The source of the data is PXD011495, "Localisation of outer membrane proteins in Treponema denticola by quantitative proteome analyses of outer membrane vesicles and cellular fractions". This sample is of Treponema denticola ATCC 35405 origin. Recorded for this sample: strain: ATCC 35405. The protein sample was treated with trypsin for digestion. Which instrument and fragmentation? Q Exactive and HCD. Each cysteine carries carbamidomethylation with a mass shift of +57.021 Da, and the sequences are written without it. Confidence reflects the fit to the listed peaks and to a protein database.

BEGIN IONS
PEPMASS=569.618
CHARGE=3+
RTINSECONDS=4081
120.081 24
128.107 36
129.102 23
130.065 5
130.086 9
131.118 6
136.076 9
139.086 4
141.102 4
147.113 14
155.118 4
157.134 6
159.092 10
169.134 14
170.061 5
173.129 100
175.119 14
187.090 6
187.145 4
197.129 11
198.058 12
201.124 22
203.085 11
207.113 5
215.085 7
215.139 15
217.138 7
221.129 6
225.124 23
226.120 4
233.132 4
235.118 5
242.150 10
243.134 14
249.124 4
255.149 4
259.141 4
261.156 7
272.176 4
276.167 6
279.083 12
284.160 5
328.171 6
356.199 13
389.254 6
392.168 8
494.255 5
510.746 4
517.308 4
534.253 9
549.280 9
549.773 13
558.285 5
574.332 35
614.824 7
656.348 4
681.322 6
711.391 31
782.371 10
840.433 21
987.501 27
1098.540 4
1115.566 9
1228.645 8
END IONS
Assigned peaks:
m/z 175.119: y1 +R
m/z 276.167: y2 +T
m/z 389.254: y3 +I
m/z 517.308: y4 +Q
m/z 574.332: y5 +G
m/z 711.391: y6 +H
m/z 356.199: y6²⁺
m/z 840.433: y7 +E
m/z 987.501: y8 +F
m/z 494.255: y8²⁺
m/z 1115.566: y9 +Q
m/z 558.285: y9²⁺
m/z 1228.645: y10 +L
m/z 614.824: y10²⁺
m/z 201.124: b2 +SL
m/z 259.141: y2-NH3
m/z 1098.540: y9-NH3
m/z 549.280: y9-H2O²⁺
m/z 549.773: y9-NH3²⁺
m/z 656.348: b6-CH4SO
m/z 173.129: a2
m/z 187.145: IT-CO internal
m/z 197.129: IT-H2O internal
m/z 215.139: IT internal
m/z 242.150: LQ internal
m/z 279.083: MM[Oxidation] internal
m/z 392.168: LMM[Oxidation] internal
m/z 120.081: immonium F
Likeliest peptide: SLMM[Oxidation]LQFEHGQITR 60% / SLM[Oxidation]MLQFEHGQITR 40%
Same sequence; the site is what is uncertain.
Protein: Protease complex-associated polypeptide (prcA, F7ITJ4) | Residues: 128-141 | Taxon: Treponema denticola